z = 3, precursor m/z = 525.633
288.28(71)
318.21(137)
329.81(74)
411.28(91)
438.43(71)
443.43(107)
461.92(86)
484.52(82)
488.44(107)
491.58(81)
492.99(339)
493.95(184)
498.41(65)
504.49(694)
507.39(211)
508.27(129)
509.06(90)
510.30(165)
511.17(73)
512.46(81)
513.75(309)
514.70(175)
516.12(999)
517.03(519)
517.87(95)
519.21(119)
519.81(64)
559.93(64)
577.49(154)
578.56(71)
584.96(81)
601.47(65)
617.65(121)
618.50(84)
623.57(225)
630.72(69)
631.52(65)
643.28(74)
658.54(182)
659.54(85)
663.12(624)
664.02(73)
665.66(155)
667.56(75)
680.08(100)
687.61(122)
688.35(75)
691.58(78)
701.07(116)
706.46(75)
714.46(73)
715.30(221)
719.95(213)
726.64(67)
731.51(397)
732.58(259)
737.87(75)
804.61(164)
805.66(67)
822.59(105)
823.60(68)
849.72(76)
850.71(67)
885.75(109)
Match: HLGVIGLGGLGHM[+15.9949]AVK - 98%
Mods: oxidation on M13
Molecular formula: C70H119N21O18S
Monoisotopic mass: 1573.8763 Da
Matched intensity: 22%
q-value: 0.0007
Precursor neutral mass: 1573.877 Da
What each peak is: {"y6^2": 329.81, "y9^2": 443.43, "b6": 577.49, "b6 iso1": 578.56, "y12^2": 584.96, "y5": 601.47, "y6": 658.54, "y6 iso1": 659.54, "y14^2": 663.12, "b14^2": 665.66, "b15^2": 715.30, "b9": 804.61, "b9 iso1": 805.66, "y9": 885.75}

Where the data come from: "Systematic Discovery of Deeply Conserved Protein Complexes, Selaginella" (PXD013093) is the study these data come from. The biological source of the sample is Selaginella moellendorffii. Recorded for this sample: run type: fraction series; material: green tissue; extract: native protein extract, size exclusion chromatography; fraction: SEC fraction 06. The digesting enzyme was trypsin. Analysis was carried out on Orbitrap Fusion Lumos. MS2 resolution: low (0.5 m/z tolerance).